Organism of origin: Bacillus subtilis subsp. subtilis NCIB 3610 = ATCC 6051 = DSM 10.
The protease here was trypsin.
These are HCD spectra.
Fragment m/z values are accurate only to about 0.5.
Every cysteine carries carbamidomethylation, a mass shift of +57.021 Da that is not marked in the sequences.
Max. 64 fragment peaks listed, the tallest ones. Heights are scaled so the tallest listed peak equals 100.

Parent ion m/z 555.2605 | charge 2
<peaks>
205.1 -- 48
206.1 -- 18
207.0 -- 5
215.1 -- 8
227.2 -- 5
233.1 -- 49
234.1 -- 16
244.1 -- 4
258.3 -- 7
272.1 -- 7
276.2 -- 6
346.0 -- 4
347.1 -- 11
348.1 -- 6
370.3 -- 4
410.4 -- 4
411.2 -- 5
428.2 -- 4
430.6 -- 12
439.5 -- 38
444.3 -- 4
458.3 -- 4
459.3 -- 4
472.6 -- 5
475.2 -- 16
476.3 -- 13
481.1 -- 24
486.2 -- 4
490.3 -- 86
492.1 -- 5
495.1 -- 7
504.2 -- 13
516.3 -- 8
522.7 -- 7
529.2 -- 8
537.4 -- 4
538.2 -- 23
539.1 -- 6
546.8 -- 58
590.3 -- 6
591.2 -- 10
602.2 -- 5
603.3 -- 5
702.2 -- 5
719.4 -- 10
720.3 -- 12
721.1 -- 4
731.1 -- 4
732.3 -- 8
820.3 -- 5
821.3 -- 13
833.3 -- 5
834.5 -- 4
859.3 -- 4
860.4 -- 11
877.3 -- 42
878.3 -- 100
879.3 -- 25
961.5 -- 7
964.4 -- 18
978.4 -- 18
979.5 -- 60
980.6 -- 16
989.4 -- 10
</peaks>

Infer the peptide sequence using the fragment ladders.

A precursor at m/z 555.2605 with charge 2+ means a neutral mass of 1108.506 Da.

Beginning at water plus a proton (19.018), read the y ions from the C-terminus:
y2 276.2: +257.2 = a gap that could be A + W, or C(+57.02) + P, or E + K/Q, or R + T
y3 347.1: +70.9 = A
y4 475.2: +128.1 = K/Q
y5 590.3: +115.1 = D
y6 719.4: +129.1 = E
y7 820.3: +100.9 = T
y8 877.3: +57.0 = G
y9 978.4: +101.1 = T
Last y -> MH+ (whole peptide): 131.1 = M

Partial sequence: MTGTED(K/Q)A[gap 257.2].

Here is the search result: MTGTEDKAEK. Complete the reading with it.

EK accounts for the 257.2 gap (calc. 257.138).
The whole peptide comes to 1108.507 Da, against 1108.506 measured.

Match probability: 99%
Peak labels:
- 233.1: b2
- 205.1: a2
- 877.3: y8
- 439.5: y8²⁺
- 978.4: y9
- 475.2: y4
- 860.4: y8-NH3
- 347.1: y3
- 719.4: y6
- 215.1: b2-H2O
- 272.1: b3-H2O
- 590.3: y5
- 276.2: y2
- 492.1: a5
- 820.3: y7
- 702.2: y6-NH3
- 458.3: y4-NH3
- 859.3: y8-H2O